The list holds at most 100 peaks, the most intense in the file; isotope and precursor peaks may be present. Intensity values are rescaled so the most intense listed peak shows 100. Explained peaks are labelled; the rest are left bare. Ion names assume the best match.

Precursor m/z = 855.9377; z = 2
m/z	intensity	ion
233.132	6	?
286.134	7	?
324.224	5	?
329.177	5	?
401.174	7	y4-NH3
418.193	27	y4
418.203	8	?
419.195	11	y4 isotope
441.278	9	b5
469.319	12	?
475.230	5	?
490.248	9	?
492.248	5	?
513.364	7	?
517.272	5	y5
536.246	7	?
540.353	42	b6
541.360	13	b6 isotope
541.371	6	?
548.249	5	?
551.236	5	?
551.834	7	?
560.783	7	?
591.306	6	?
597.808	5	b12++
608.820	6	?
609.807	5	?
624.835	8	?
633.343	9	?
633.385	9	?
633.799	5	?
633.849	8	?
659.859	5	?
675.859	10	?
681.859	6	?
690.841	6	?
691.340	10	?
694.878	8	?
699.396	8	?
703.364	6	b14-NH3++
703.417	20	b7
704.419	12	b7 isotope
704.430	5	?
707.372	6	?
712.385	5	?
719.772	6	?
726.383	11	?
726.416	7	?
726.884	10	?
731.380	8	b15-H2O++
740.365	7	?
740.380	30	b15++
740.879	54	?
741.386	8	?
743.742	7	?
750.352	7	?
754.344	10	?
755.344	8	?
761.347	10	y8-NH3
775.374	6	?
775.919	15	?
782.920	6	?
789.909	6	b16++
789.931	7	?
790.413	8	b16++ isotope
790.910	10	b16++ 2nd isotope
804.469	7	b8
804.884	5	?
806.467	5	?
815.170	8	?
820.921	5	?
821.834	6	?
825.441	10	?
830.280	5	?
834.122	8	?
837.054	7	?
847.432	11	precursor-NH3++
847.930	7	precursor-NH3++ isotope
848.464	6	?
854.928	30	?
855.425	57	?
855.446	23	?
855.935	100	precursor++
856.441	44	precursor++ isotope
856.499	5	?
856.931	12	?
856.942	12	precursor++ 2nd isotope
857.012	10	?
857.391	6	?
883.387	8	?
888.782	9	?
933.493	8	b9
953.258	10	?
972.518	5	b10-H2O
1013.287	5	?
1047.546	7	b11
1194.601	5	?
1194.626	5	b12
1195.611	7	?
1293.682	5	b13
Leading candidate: AKLGAVYTEGGFVEGVN
How sure: high
Chemical formula: C77H119N19O25 | Calculated monoisotopic mass: 1709.8625 Da | Explained intensity: 40% | Cleavages seen: 10 of 16 | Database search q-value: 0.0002 | Taxon: Mus musculus | Residues the ladder does not order: A1-A5, E14-G15

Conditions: Species: Mus musculus. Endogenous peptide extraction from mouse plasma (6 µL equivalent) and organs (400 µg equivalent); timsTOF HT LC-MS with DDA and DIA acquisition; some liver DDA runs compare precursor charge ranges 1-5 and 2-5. Recorded for this sample: material: pancreas; extract: endogenous peptide extract. The peptides were analyzed without enzymatic digestion. Spectrometer: timsTOF HT.